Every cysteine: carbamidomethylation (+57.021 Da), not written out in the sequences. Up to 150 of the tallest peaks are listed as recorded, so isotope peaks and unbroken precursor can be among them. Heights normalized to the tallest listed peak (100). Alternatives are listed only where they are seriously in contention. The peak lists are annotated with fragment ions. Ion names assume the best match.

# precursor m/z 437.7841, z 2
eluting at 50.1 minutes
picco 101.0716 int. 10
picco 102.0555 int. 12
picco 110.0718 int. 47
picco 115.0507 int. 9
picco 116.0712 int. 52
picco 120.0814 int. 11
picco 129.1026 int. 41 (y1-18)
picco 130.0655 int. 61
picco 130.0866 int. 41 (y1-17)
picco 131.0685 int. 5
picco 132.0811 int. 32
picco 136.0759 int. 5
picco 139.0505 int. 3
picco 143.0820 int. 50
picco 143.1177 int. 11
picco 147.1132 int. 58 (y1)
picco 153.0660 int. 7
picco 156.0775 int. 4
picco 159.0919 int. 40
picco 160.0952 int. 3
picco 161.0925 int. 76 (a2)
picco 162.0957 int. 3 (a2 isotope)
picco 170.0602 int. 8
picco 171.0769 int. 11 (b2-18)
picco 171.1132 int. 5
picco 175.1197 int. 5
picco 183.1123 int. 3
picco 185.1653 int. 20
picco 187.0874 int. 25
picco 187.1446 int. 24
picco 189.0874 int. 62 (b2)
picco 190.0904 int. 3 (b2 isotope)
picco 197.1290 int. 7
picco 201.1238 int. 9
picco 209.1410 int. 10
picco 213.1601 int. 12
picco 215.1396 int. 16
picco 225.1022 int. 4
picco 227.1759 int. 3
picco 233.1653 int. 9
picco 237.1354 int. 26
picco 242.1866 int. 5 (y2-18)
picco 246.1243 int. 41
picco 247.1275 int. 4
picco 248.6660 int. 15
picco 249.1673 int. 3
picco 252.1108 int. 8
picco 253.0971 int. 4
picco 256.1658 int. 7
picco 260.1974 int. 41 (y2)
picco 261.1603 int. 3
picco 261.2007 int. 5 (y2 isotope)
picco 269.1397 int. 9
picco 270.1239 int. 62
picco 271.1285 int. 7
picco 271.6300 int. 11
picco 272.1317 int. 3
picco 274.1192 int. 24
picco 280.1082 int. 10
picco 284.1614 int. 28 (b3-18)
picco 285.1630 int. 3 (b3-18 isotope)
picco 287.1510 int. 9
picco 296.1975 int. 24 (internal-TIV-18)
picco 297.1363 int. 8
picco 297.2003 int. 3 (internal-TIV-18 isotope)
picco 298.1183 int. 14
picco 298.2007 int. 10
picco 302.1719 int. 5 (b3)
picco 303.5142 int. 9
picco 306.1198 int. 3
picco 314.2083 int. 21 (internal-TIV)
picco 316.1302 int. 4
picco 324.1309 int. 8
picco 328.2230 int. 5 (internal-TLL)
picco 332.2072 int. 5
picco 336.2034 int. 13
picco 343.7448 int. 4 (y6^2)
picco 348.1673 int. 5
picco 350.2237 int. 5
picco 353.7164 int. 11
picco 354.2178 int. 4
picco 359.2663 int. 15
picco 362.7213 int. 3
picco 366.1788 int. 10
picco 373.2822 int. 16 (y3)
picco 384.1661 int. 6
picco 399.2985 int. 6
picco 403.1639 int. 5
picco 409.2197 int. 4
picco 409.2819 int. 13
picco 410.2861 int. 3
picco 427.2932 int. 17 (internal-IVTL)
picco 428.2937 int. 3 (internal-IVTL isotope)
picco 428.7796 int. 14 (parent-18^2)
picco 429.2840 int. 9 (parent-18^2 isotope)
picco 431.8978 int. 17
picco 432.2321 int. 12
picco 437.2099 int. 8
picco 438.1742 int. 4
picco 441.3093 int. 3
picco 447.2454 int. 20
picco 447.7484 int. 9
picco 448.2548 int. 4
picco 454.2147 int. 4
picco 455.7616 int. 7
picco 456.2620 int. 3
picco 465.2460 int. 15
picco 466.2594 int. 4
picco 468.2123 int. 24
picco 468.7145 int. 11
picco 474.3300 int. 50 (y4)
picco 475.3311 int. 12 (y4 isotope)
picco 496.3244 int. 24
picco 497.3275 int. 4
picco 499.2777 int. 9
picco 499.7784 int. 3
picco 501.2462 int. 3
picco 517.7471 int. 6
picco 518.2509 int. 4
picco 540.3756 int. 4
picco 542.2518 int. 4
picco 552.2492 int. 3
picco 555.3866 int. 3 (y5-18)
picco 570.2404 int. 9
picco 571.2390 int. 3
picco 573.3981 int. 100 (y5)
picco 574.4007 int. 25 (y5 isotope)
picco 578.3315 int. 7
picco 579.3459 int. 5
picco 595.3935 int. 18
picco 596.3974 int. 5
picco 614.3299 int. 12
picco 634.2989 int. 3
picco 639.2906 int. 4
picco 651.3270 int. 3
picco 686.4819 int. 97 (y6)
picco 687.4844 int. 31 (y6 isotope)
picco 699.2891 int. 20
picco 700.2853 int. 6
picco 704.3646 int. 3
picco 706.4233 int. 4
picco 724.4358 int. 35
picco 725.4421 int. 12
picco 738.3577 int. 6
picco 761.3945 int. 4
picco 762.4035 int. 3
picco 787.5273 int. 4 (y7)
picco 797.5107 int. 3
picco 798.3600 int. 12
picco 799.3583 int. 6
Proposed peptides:
#1 STIVTLLK - 99%
Mods: none; Elemental formula: C40H75N9O12; Monoisotopic mass: 873.5535 Da; Precursor error: +0.1 ppm; Intensity explained: 38%; Stretches of unproven order: none

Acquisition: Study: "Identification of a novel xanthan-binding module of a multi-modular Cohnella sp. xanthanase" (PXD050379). Taxonomy: Cohnella sp. Experimental condition: strain: 56 VKM B-36720; genome: JAZDQE000000000; material: culture supernatant (secretome); extract: in-gel tryptic digest. The digesting enzyme was trypsin. MS/MS on Q Exactive HF, fragmentation by HCD.